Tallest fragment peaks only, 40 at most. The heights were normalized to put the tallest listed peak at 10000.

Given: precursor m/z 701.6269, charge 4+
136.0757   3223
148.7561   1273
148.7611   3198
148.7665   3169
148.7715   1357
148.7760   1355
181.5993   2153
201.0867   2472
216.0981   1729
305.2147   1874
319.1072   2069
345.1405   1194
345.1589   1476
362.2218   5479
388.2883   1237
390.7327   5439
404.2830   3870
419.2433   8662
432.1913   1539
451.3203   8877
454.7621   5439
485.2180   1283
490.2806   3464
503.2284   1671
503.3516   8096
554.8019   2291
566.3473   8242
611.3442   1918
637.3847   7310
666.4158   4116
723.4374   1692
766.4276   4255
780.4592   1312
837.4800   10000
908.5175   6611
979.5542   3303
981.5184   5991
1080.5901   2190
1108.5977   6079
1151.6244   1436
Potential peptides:
- [TMTpro]-VVYGGGAAEISC[Carbamidomethyl]ALAVSQEADK[TMTpro] | 99%
Explained intensity: 67%; Backbone bonds with an ion: 16 of 21; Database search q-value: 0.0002; Protein's organism: Mus musculus; Observed mass: 2802.478 Da
Peak identities:
451.3203 y1
566.3473 y2
637.3847 y3
766.4276 y4
981.5184 y6
1080.5901 y7
1151.6244 y8
404.2830 b1
503.3516 b2
666.4158 b3
723.4374 b4
780.4592 b5
837.4800 b6
908.5175 b7
979.5542 b8
1108.5977 b9
201.0867 int AE
216.0981 int SQ
319.1072 int SC[Carbamidomethyl]A
345.1405 int SQE
345.1589 int C[Carbamidomethyl]AL
432.1913 int ISC[Carbamidomethyl]A
136.0757 immonium Y
305.2147 tag ion

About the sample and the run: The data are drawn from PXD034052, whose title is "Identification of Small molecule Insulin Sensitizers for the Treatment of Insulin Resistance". Origin (species): Mus musculus. Sample conditions: multiplex: pooled TMTpro-16plex channels of mixed experimental conditions. Cleaved with trypsin. Fragmentation was carried out by HCD, with Orbitrap Eclipse as the instrument.